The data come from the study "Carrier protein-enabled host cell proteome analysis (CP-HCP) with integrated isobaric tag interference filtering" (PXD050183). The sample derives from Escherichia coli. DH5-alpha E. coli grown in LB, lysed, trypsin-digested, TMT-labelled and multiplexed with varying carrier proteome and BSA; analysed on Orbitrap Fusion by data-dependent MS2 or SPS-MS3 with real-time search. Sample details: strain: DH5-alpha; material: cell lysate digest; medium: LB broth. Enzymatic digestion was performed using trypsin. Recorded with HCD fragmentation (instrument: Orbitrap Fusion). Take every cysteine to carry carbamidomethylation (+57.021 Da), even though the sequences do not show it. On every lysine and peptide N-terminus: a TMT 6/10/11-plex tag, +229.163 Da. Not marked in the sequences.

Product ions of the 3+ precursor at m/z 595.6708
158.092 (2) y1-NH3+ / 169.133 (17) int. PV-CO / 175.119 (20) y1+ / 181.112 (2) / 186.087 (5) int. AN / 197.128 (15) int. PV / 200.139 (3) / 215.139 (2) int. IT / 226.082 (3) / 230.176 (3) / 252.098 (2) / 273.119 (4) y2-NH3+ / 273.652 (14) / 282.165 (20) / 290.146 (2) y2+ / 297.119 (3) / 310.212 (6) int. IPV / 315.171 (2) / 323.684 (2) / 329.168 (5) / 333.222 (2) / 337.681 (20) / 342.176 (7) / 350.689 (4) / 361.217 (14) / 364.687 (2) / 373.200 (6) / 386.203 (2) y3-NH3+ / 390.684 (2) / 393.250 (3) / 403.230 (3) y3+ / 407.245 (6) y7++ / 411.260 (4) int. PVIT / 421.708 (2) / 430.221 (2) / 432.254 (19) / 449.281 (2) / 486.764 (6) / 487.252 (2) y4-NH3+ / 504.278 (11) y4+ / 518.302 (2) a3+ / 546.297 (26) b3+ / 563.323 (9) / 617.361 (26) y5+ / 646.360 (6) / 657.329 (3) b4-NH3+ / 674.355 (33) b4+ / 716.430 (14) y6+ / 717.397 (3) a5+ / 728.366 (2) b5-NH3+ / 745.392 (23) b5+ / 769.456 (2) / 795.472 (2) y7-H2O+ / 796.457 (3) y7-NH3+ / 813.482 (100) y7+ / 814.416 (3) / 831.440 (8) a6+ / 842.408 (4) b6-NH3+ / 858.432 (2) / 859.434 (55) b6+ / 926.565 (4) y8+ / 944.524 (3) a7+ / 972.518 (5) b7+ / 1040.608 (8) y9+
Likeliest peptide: MANQANIPVITLDR, high, 99%
Chemical formula: C74[13C]4H134N21[15N]O23S
Error: +4.9 ppm
Explained intensity: 71%
Cleavages seen: 11 of 13
Source protein: Ribose import binding protein RbsB (rbsB, P02925)
Residues: 102-115
Measured neutral mass: 1783.991 Da